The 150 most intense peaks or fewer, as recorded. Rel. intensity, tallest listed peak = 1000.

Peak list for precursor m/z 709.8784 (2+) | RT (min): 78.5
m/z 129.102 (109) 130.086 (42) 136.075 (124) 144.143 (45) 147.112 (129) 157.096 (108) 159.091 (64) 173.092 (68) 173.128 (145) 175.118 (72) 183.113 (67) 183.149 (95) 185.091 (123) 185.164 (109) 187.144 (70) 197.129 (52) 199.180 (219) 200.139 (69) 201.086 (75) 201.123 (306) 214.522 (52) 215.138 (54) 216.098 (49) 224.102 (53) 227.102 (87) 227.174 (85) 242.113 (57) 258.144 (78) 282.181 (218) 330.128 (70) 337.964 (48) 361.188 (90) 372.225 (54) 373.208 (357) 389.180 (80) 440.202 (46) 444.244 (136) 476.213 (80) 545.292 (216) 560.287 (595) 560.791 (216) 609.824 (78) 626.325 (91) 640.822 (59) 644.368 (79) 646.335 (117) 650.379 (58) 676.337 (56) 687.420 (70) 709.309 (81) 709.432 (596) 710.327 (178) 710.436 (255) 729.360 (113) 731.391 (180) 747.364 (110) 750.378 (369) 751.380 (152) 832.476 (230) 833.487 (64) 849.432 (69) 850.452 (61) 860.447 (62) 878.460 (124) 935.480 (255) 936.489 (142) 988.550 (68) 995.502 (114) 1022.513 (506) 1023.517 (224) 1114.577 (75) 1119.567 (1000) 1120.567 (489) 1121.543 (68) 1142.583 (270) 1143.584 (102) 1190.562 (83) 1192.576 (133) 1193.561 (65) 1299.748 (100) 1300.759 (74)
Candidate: LSVPSGFSVTAPEK
How sure: confident
Modified residues: none; Chemical formula: C64H103N15O21; Cleavages seen: 10 of 13; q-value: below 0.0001; From protein: Anion exchange protein 2 (SLC4A2, P04920); Neutral mass: 1417.742 Da; Order not shown by the fragments: L1-S2, S8-V9, P12-E13
Ion assignments:
ion	m/z
y1+	147.11
y3+	373.21
y4+	444.24
y5+	545.29
y7+	731.39
y8+	878.46
y9+	935.48
y10+	1022.51
y11+	1119.57
y11++	560.29
y12++	609.82
b2+	201.12
y1-H2O+	129.10
y1-NH3+	130.09
y2-H2O+	258.14
y8-H2O+	860.45
b2-H2O+	183.11
b3-H2O+	282.18
a2+	173.13
int PS-CO	157.10
int TA	173.09
int PS	185.09
int VP	197.13
int PSG-H2O	224.10
int PE	227.10
int PSG	242.11
int PSGF	389.18
int PSGFS	476.21
y11++ 13C	560.79
y9+ 13C	936.49
y10+ 13C	1023.52
y11+ 13C	1120.57

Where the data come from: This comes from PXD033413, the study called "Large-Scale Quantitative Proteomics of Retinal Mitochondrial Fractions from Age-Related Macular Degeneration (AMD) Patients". Sample from Homo sapiens. Experimental condition: material: retinal pigment epithelium, organelle-enriched fraction; clinical group: no AMD (Minnesota Grading System stage 1). Protease for the digest: trypsin. What were the spectra measured on? Orbitrap Fusion Lumos.